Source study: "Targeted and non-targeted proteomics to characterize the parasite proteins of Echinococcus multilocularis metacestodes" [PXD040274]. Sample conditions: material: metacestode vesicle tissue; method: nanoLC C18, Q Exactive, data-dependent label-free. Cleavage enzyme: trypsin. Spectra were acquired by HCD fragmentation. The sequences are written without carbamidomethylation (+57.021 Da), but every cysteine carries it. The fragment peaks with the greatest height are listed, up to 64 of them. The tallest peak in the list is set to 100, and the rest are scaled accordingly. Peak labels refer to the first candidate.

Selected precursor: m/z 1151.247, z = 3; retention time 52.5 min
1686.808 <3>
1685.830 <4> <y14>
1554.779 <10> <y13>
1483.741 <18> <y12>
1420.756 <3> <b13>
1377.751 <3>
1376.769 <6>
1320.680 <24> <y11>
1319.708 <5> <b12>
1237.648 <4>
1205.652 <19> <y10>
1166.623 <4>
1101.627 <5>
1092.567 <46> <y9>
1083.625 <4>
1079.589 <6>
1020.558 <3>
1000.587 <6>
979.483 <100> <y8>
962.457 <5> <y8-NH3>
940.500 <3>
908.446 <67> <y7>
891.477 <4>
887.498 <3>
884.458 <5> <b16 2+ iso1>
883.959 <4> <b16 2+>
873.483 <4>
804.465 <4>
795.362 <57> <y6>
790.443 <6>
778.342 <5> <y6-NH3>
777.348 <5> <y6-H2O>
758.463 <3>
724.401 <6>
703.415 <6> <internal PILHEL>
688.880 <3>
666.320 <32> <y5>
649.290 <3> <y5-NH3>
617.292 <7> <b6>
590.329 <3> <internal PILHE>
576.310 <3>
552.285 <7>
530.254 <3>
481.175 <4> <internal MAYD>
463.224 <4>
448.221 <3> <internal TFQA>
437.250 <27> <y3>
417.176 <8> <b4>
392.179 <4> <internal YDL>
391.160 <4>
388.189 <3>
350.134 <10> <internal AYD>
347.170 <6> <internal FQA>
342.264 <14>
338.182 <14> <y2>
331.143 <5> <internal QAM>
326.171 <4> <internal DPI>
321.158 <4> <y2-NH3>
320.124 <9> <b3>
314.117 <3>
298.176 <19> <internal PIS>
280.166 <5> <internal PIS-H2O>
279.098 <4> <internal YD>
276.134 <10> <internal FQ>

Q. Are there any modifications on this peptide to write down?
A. Nope.

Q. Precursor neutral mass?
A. 3450.719 Da, where the mass equals 3 times (m/z − 1.00728).

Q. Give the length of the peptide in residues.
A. It contains 30 residues.

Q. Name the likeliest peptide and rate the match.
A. GFDPISPILHELTFQAMAYDLLAIENDVYR [confident, 99%]

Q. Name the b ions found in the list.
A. b3, b4, b6, b12, b13 and b16.

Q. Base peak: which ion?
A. The m/z 979.483 peak is y8, meaning the last 8 residues (AIENDVYR), charge 1+.